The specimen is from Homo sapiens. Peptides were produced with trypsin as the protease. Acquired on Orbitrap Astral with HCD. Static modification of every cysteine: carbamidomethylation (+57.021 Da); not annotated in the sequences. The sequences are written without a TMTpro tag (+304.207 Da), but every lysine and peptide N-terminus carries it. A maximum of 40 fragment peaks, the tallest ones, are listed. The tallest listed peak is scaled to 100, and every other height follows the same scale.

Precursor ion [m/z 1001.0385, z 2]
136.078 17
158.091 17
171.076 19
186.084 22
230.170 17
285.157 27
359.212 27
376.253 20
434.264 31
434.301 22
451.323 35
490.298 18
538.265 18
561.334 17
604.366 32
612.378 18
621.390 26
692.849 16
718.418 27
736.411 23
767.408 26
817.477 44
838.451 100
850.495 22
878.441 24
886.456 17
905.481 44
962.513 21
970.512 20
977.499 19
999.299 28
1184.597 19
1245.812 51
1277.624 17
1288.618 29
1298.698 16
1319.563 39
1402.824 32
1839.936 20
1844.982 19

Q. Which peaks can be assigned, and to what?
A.
m/z 451.323: y1 +K
m/z 1184.597: y7
m/z 434.264: b1 +E
m/z 604.366: b3 +VA
m/z 718.418: b4 +N
m/z 817.477: b5 +V
m/z 977.499: b6 +C
m/z 434.301: y1-NH3
m/z 1288.618: b9-H2O
m/z 285.157: internal VAN

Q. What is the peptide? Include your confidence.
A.
- EVANVCNQSLMK: 0.99

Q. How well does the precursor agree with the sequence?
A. The error is -2.8 ppm relative to the theoretical m/z of 1001.0413.

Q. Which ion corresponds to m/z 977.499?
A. The peak at m/z 977.499 is b6: the first 6 residues (EVANVC), charge 1+.